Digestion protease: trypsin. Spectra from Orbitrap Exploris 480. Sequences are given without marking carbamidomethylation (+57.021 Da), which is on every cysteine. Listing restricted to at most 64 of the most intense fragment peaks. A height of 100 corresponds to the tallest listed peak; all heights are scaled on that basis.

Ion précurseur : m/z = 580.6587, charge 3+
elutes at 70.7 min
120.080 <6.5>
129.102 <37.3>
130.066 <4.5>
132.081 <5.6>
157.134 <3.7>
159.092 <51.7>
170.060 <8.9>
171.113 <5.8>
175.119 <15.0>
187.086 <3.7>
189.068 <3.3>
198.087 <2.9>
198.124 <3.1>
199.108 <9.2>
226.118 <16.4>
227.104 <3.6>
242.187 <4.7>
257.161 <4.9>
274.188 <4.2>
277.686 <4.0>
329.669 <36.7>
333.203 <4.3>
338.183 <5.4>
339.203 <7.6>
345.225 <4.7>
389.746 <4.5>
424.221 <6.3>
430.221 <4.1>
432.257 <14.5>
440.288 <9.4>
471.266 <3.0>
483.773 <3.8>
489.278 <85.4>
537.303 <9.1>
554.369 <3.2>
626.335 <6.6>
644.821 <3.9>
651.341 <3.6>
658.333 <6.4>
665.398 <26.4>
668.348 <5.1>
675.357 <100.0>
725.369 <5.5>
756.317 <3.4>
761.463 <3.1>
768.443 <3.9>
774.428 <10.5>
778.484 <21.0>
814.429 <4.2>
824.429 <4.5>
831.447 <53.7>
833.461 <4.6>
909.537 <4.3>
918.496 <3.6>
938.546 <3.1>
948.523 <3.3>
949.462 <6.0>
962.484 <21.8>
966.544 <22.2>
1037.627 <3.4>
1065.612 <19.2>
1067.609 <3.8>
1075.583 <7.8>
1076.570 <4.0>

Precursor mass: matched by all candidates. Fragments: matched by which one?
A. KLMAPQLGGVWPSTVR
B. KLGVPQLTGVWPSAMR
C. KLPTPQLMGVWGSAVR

Candidate C, KLPTPQLMGVWGSAVR. Matched b and y fragment ions: 3 for A, 2 for B and 19 for C.

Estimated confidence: high
Peak assignments: 159.092 is imm(W), 171.113 is int(AV), 175.119 is y1, 189.068 is int(MG), 198.124 is int(PQ-CO), 199.108 is int(PT), 226.118 is int(PQ), 242.187 is b2, 257.161 is y2-NH3, 274.188 is y2, 329.669 is y6-NH3 2+, 333.203 is b6 2+, 338.183 is y6 2+, 339.203 is int(PQL), 345.225 is y3, 389.746 is b7 2+, 424.221 is int(PTPQ), 432.257 is y4, 440.288 is b4, 471.266 is y5-H2O, 483.773 is b9 2+, 489.278 is y5, 537.303 is int(PTPQL), 626.335 is int(PQLMGV), 658.333 is y6-NH3, 665.398 is b6, 668.348 is int(PTPQLM), 675.357 is y6, 761.463 is b7-NH3, 774.428 is y7, 778.484 is b7, 814.429 is y8-NH3, 831.447 is y8, 938.546 is a9, 962.484 is y9, 966.544 is b9, 1065.612 is b10